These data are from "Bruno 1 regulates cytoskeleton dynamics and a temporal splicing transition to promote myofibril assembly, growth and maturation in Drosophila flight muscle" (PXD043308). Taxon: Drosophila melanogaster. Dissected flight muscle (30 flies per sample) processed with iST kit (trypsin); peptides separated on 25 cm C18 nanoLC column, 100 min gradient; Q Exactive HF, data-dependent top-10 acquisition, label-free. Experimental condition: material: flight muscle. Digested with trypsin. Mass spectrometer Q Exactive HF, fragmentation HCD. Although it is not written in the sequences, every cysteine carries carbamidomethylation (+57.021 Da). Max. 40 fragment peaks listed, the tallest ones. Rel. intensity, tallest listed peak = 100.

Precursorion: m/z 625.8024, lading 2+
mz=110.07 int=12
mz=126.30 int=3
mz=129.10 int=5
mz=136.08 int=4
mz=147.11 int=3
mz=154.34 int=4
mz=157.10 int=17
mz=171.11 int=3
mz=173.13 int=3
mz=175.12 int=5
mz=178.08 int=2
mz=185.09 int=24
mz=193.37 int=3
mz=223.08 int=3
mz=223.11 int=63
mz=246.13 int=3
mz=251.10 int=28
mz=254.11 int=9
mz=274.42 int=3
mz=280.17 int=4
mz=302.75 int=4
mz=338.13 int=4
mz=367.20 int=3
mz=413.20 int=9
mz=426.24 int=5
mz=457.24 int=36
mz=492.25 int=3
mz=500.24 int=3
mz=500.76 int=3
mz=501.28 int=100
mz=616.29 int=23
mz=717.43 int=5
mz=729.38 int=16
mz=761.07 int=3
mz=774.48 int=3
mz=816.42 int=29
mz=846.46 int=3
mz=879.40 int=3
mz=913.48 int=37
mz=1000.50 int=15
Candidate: SYSPSIDPQTR [0.99]
Chemical formula: C53H83N15O20
Theoretical neutral mass: 1249.5939 Da
Precursor mass error: -2.9 ppm
Intensity explained: 77%
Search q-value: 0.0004
Protein match: Tetraspanin (Tsp5D, M9PDV2)
Residues: 267-277
Order taken from the database: S1-Y2, I6-D7, P8-T10
Fragment matches: 501.28: y4 | 223.11: a2 | 913.48: y8 | 457.24: y8^2+ | 816.42: y7 | 251.10: b2 | 185.09: internal SP | 157.10: internal SP-CO | 729.38: y6 | 1000.50: y9 | 413.20: internal PSID | 175.12: y1 | 136.08: imm(Y) | 338.13: b3 | 500.76: y9^2+